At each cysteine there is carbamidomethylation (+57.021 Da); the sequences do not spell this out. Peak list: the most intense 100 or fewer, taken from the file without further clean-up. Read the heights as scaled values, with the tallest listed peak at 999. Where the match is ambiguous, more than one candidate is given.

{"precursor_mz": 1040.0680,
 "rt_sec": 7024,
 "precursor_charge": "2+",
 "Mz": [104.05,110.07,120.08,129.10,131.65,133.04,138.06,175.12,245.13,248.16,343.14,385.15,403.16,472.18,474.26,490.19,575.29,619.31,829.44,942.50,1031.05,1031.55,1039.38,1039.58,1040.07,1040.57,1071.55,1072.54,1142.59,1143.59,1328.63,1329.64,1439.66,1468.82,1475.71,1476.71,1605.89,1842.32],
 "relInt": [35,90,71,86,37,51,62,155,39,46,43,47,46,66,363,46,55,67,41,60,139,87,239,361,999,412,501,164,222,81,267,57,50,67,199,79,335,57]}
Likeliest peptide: RLLEGMELIVSQVHPETK
Match probability: 90%
Theoretical neutral mass: 2078.1194 Da
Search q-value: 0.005
Measured neutral mass: 2078.121 Da
Peak labels:
| m/z | ion |
|---|---|
| 248.16 | y2 |
| 474.26 | y4 |
| 829.44 | b7 |
| 942.50 | b8 |
| 1468.82 | b13 |
| 1605.89 | b14 |
| 129.10 | y1-H2O |
| 1031.05 | parent-H2O²⁺ |
| 1040.07 | parent²⁺ |
| 104.05 | imm(M) |
| 110.07 | imm(H) |
| 1031.55 | parent-H2O²⁺ 13C |
| 1040.57 | parent²⁺ 13C |

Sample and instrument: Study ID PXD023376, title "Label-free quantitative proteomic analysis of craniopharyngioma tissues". The sample was prepared from Homo sapiens. Experimental condition: material: tumor tissue; clinical group: adamantinomatous craniopharyngioma. Digestion was done with trypsin. Which instrument and fragmentation? Q Exactive Plus and HCD.